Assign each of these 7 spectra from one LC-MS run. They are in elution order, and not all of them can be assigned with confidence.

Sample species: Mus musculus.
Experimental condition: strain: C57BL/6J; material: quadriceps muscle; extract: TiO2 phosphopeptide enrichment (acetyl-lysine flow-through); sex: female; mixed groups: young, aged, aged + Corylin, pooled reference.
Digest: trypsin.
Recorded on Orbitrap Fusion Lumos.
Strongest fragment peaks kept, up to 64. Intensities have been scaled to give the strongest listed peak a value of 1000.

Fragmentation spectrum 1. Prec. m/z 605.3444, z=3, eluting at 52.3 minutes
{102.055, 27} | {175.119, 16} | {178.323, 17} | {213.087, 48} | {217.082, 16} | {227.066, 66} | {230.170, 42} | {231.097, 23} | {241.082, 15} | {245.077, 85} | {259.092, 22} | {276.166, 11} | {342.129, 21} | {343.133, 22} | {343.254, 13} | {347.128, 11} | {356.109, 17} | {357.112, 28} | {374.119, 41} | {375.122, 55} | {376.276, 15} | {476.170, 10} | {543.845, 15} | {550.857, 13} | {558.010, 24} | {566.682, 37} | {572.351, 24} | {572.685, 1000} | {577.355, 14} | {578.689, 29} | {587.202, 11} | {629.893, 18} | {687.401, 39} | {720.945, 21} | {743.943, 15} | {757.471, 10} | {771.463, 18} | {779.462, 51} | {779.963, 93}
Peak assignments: y1 +R = 175.119, y2 +T = 276.166, b1 +(tmt)-I = 343.254, b6^2 = 550.857, b8^2 +GT = 629.893, y8-H3PO4^2 = 543.845, y11-H3PO4^2 = 687.401, b10-H3PO4^2 = 720.945, b11-H3PO4^2 = 771.463, p-H3PO4^3 = 572.685, internal SE = 217.082, E immonium = 102.055, cleaved tag = 230.170
Proposed sequence: (tmt)-IASELK(tmt)GTIS(ph)TR
Probability correct: 90%
Runners-up: (tmt)-IASELK(tmt)GT(ph)ISTR, 5%
These differ only in where the modification sits.
Theoretical neutral mass: 1813.0116 Da | Protein: Perilipin-1 (Plin1, Q8CGN5) | Residues: 112-123

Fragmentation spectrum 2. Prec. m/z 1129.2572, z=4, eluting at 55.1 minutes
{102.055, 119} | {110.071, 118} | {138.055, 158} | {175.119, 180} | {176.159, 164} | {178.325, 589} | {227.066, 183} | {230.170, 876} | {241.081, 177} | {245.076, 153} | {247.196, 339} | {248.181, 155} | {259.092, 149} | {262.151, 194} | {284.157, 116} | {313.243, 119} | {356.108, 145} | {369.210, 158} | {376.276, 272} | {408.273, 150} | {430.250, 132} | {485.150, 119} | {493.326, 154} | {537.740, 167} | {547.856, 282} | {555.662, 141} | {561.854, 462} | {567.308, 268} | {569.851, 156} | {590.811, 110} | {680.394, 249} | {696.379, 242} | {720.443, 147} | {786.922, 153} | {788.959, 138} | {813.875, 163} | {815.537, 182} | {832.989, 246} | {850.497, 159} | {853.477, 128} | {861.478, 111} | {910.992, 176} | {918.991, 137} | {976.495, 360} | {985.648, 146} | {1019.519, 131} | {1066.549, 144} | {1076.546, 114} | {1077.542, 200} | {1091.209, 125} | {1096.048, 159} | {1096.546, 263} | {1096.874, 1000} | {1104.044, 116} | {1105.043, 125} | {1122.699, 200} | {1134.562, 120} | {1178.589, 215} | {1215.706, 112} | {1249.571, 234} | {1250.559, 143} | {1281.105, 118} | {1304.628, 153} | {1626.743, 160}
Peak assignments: y1 +R = 175.119, y2 +S = 262.151, y6 = 696.379, y9^2 +PNS(ph) = 537.740, b2 +(tmt)-AE = 430.250, b3 +H = 567.308, b3^2 = 284.157, b4 +L = 680.394, b5^2 +G = 369.210, b6 +L = 850.497, b10^2 = 590.811, b14 = 1626.743, b14^2 = 813.875, b17^2 +PAK(tmt) = 1076.546, y9-H3PO4 = 976.495, y10-H3PO4 = 1077.542, y11-H3PO4 = 1178.589, b23-H3PO4^2 = 1304.628, E immonium = 102.055, H immonium = 110.071, cleaved tag = 230.170
Proposed sequence: (tmt)-AEHLGLSGADSDEDPAK(tmt)SAS(ph)GGDLNGC(mmts)VTTPNS(ph)PSLHSR
Probability correct: 45%
Runners-up: (tmt)-AEHLGLSGADSDEDPAK(tmt)S(ph)ASGGDLNGC(mmts)VTTPNS(ph)PSLHSR, 40%
These differ only in where the modification sits.
Protein: Protein cordon-bleu (Cobl, Q5NBX1) | Residues: 262-300

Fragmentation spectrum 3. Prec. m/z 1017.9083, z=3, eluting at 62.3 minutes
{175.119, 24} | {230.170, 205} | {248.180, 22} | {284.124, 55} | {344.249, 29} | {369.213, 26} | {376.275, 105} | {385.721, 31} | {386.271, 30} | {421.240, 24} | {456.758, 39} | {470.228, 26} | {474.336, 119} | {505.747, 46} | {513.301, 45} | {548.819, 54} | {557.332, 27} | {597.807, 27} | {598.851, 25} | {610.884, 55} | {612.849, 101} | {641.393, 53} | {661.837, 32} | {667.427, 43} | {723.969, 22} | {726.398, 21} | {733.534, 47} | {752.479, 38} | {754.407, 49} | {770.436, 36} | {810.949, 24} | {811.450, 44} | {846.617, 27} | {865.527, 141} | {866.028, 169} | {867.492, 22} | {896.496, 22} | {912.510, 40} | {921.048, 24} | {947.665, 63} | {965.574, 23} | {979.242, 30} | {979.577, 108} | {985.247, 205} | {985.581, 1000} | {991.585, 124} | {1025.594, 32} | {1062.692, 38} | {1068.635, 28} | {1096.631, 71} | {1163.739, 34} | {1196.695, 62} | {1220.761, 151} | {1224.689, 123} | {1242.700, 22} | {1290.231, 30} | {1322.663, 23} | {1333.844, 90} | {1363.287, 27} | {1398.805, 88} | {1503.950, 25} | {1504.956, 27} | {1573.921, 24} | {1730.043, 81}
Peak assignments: y1 +K(tmt) = 376.275, y2 +K(tmt) = 733.534, y3 +L = 846.617, y4 +T = 947.665, y4^2 = 474.336, y5 +D = 1062.692, y6 +T = 1163.739, y7 +G = 1220.761, y7^2 = 610.884, y8 +L = 1333.844, y8^2 = 667.427, y9^2 +L = 723.969, y10 +G = 1503.950, y10^2 = 752.479, y12 +PE = 1730.043, y12^2 = 865.527, b1 +(tmt)-R = 386.271, b6^2 = 470.228, b7^2 +A = 505.747, b9^2 +LA = 597.807, b10 +Q = 1322.663, b10^2 = 661.837, y13-NH3^2 = 921.048, b4-H3PO4 = 641.393, b5-H3PO4 = 770.436, b5-H3PO4^2 = 385.721, b6-H3PO4^2 = 421.240, b7-H3PO4 = 912.510, b7-H3PO4^2 = 456.758, b8-H3PO4 = 1025.594, b8-H3PO4^2 = 513.301, b9-H3PO4 = 1096.631, b9-H3PO4^2 = 548.819, b10-H3PO4 = 1224.689, b10-H3PO4^2 = 612.849, b13-H3PO4^2 = 754.407, b14-H3PO4^2 = 810.949, b15-H3PO4^2 = 867.492, p-H3PO4^3 = 985.247, internal PEG = 284.124, cleaved tag = 230.170, b14-H3PO4^2 13C = 811.450, y12^2 13C = 866.028, y10 13C = 1504.956
Proposed sequence: (tmt)-RSVS(ph)EAALAQPEGLLGTDTLK(tmt)K(tmt)
Probability correct: 55%
Runners-up: (tmt)-RS(ph)VSEAALAQPEGLLGTDTLK(tmt)K(tmt), 45%
These differ only in where the modification sits.
Protein: Hormone-sensitive lipase (Lipe, P54310) | Residues: 556-577

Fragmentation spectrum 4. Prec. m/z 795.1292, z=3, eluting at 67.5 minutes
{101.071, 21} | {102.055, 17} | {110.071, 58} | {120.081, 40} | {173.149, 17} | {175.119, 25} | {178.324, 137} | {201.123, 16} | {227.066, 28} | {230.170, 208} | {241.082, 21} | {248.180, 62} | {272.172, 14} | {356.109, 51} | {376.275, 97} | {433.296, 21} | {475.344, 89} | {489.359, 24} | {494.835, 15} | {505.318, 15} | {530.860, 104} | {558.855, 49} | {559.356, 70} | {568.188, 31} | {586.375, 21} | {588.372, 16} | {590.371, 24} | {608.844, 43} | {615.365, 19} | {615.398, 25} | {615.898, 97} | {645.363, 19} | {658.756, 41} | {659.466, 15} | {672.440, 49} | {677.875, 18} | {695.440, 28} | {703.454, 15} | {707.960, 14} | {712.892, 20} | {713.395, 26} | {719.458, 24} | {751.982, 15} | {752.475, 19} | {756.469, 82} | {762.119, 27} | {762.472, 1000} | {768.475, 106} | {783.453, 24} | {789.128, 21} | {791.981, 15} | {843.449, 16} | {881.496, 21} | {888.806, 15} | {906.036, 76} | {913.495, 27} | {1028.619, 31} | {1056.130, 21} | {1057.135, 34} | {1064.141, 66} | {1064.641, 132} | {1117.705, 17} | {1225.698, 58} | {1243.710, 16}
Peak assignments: y1 +K(tmt) = 376.275, y2 +V = 475.344, y3 +D = 590.371, y4 +L = 703.454, y5^2 +K(tmt) = 530.860, y6^2 +D = 588.372, y8^2 +TL = 695.440, y9^2 +L = 751.982, y11^3 +NK(tmt) = 658.756, b5-H3PO4 = 783.453, b9-H3PO4 = 1225.698, b10-H3PO4^2 = 791.981, b12-H3PO4^2 = 906.036, a1 = 102.055, p-H3PO4^3 = 762.472, p-H2O^3 = 789.128, internal LDK(tmt) = 586.375, cleaved tag = 230.170
Proposed sequence: (ac)-SLS(ph)NK(tmt)LTLDK(tmt)LDVK(tmt)
Probability correct: 70%
Runners-up: (ac)-S(ph)LSNK(tmt)LTLDK(tmt)LDVK(tmt), 30%
These differ only in where the modification sits.
Protein: Phosphoglycerate kinase 1 (Pgk1, P09411) | Residues: 2-15

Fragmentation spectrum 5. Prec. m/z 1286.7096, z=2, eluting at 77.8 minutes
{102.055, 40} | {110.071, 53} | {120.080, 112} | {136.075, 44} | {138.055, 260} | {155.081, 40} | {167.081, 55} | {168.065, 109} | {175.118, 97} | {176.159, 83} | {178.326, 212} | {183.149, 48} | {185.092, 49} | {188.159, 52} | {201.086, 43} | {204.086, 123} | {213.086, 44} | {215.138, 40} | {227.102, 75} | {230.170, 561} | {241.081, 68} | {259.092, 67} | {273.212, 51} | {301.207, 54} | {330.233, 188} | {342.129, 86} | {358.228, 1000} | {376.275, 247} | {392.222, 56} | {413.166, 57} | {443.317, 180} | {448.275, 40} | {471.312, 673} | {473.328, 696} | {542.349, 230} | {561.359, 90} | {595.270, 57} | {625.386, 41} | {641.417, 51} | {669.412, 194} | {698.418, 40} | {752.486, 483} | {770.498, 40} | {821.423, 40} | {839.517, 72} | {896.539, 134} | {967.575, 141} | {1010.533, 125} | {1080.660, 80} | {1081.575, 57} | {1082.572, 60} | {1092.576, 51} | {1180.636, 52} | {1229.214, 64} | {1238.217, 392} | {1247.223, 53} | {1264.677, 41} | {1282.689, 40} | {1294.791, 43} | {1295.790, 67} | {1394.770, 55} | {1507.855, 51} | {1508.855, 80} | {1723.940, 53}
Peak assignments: y1 +K(tmt) = 376.275, y2 +P = 473.328, b1 +(tmt)-Q = 358.228, b2 +I = 471.312, b4 +PT = 669.412, b7 +PED = 1010.533, b8 +A = 1081.575, b9 +V = 1180.636, b11 +TI = 1394.770, b12 +L = 1507.855, y3-H3PO4 = 542.349, y5-H3PO4 = 752.486, y6-H3PO4 = 839.517, y7-H3PO4 = 896.539, y8-H3PO4 = 967.575, y9-H3PO4 = 1080.660, y11-H3PO4 = 1294.791, a1 = 330.233, a2 = 443.317, a4 = 641.417, internal SP-H2O = 167.081, internal SP = 185.092, internal TI = 215.138, internal PE = 227.102, internal PED = 342.129, internal PEDA = 413.166, E immonium = 102.055, cleaved tag = 230.170, b8 13C = 1082.572, y11-H3PO4 13C = 1295.790, b12 13C = 1508.855
Proposed sequence: (tmt)-QIPTPEDAVTILAGSPLS(ph)PK(tmt)
Probability correct: 98%
Runners-up: n/a
Theoretical neutral mass: 2571.3967 Da | Protein: Nascent polypeptide-associated complex subunit alpha, muscle-specific form (Naca, P70670) | Residues: 1160-1179

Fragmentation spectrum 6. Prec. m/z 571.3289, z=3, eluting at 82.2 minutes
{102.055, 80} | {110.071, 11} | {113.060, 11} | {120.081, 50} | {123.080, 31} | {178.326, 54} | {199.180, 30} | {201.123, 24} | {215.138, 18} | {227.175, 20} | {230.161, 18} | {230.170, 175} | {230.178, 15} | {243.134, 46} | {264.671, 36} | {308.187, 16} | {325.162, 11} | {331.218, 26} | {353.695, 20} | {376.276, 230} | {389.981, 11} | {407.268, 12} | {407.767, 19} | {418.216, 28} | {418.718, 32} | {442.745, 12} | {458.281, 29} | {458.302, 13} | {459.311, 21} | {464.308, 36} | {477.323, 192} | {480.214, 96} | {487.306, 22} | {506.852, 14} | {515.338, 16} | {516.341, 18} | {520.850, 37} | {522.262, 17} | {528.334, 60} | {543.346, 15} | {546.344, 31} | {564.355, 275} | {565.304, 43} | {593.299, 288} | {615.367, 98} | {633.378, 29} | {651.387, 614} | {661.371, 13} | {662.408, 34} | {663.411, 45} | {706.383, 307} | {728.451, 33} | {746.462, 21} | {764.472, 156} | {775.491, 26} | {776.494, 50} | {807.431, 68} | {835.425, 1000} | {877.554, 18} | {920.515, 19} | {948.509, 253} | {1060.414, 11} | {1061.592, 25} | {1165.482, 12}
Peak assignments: y1 +K(tmt) = 376.276, y2 +T = 477.323, y3 +S = 564.355, y4 +S = 651.387, y5 +L = 764.472, y6 +I = 877.554, b1 +(tmt)-T = 331.218, b2 +C(mmts) = 480.214, b3 +I = 593.299, b4 +L = 706.383, b5 +E = 835.425, b6 +I = 948.509, b7 +L = 1061.592, y2-H2O = 459.311, y2-H2O^2 = 230.161, y3-H2O = 546.344, y4-H2O = 633.378, y5-H2O = 746.462, a3 = 565.304, a5 = 807.431, a6 = 920.515, internal IL-CO = 199.180, internal LS = 201.123, internal LE-CO = 215.138, internal IL = 227.175, internal LE = 243.134, E immonium = 102.055, cleaved tag = 230.170
Proposed sequence: (tmt)-TC(mmts)ILEILSSTK(tmt)
Probability correct: 99%
Runners-up: n/a
Theoretical neutral mass: 1710.9666 Da | Protein: Titin (Ttn, A2ASS6) | Residues: 6928-6938

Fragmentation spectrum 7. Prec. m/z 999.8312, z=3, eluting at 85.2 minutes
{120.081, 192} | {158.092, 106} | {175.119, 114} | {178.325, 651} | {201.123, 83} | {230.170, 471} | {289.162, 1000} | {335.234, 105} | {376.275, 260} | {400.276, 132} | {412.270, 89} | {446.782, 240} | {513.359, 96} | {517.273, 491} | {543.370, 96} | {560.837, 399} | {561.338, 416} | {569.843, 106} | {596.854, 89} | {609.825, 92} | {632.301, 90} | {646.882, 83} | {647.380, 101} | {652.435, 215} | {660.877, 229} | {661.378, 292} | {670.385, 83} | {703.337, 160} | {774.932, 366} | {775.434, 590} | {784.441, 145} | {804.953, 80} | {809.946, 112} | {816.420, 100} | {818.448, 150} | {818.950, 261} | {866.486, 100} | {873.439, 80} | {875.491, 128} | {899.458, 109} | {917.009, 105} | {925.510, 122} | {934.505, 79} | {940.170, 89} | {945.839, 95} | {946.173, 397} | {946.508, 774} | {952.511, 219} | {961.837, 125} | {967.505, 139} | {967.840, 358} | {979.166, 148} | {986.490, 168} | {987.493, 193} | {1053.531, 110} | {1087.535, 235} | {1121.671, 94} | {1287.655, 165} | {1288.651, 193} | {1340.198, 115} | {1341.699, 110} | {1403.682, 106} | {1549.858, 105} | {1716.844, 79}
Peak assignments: y1 +R = 175.119, y3 +GG = 289.162, y5 +LD = 517.273, y6 +D = 632.301, y7 +A = 703.337, y8 +L = 816.420, b2 +(tmt)-GI = 400.276, b3 +I = 513.359, b4^2 +R = 335.234, b6^2 +PG = 412.270, b9^2 +S(ph)LD = 609.825, y1-NH3 = 158.092, y9-CH4SO = 899.458, y10-CH4SO = 986.490, y11-CH4SO = 1087.535, y13-CH4SO = 1287.655, b4-NH3 = 652.435, b7-H3PO4^2 = 446.782, b9-H3PO4^2 = 560.837, b11-H3PO4^2 = 660.877, b13-H3PO4^2 = 774.932, b14-NH3 = 1716.844, b14-H3PO4^2 = 818.448, b16-H3PO4^2 = 925.510, b22-H2O^2 = 1288.651, b25-NH3^2 = 1403.682, cleaved tag = 230.170, b9-H3PO4^2 13C = 561.338, b11-H3PO4^2 13C = 661.378, b13-H3PO4^2 13C = 775.434, b14-H3PO4^2 13C = 818.950, y10-CH4SO 13C = 987.493
Proposed sequence: (tmt)-GIIRPGS(ph)LDAEIDSLTSM(ox)LADLDGGR
Probability correct: 99%
Runners-up: n/a
Theoretical neutral mass: 2996.4729 Da | Protein: Thyroid receptor-interacting protein 6 (Trip6, Q9Z1Y4) | Residues: 86-111